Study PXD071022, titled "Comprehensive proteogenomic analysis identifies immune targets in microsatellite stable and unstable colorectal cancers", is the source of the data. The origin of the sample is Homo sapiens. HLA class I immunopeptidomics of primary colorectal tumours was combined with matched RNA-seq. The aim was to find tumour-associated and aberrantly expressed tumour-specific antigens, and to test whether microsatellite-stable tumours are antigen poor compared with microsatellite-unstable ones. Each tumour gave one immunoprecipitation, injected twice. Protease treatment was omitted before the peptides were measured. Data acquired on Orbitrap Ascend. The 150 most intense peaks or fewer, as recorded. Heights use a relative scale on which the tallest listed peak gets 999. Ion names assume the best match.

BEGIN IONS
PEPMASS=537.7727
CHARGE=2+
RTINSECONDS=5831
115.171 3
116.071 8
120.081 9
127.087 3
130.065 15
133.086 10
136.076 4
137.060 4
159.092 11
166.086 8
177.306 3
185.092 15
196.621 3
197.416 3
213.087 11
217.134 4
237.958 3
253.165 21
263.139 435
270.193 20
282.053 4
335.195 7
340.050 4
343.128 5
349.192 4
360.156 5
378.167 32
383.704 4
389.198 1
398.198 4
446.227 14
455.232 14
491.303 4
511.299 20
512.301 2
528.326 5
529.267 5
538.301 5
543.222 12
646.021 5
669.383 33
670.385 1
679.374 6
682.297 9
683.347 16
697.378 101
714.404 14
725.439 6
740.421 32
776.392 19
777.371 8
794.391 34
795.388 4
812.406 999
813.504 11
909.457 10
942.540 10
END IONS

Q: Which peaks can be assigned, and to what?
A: 120.081: imm(F), 159.092: imm(W), 166.086: y1, 185.092: internal PS, 213.087: internal DP, 253.165: b2-NH3, 263.139: y2, 270.193: b2, 349.192: b6^2+, 360.156: y3-H2O, 378.167: y3, 398.198: b7-NH3^2+, 446.227: b8-H2O^2+, 455.232: b8^2+, 511.299: b5, 512.301: b5 isotope, 669.383: a6, 670.385: a6 isotope, 679.374: b6-H2O, 697.378: b6, 794.391: b7-H2O, 795.388: b7-H2O isotope, 812.406: b7, 909.457: b8

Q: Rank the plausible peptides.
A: {"LRGPSWDPF": "near certain"}

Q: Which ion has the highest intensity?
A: For m/z 812.406, the assignment is b7: the first 7 residues (LRGPSWD), charge 1+.

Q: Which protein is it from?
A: Heat shock protein beta-1 (HSPB1, P04792), residues 11 to 19.

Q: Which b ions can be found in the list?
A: b2, b5, b6, b7 and b8.

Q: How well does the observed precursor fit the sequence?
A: From the calculated m/z, 537.7720, an error of +1.3 ppm follows.